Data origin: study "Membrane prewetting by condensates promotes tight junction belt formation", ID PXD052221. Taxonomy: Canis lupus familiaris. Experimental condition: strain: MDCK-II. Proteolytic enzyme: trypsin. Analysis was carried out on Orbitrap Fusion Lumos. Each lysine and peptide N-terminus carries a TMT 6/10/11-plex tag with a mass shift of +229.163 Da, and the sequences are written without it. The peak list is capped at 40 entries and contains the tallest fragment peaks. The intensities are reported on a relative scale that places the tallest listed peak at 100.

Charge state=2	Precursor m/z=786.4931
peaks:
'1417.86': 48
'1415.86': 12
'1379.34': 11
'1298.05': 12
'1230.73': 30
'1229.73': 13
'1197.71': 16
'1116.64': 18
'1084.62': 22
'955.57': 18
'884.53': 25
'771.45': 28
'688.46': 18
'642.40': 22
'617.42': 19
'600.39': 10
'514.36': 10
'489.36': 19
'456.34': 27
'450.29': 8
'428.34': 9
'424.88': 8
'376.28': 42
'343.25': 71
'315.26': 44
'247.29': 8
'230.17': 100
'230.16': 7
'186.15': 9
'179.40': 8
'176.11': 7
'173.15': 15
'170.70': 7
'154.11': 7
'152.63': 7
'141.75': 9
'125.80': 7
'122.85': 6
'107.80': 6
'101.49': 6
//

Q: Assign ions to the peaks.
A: 376.28 y1 +K, 489.36 y2 +L, 617.42 y3 +Q, 688.46 y4 +A, 1116.64 y8, 1229.73 y9 +I, 343.25 b1 +L, 456.34 b2 +I, 642.40 b4 +GE, 771.45 b5 +E, 884.53 b6 +L, 955.57 b7 +A, 600.39 y3-17, 315.26 a1, 428.34 a2, 230.17 intact tag

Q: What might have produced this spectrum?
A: LIGEELAQLK
Assignment confidence: 99%

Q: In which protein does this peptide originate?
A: ubiquitinyl hydrolase 1 (ATXN3, A0A8I3PD53), residues 191 to 200 (other genes whose proteins hold it: 1).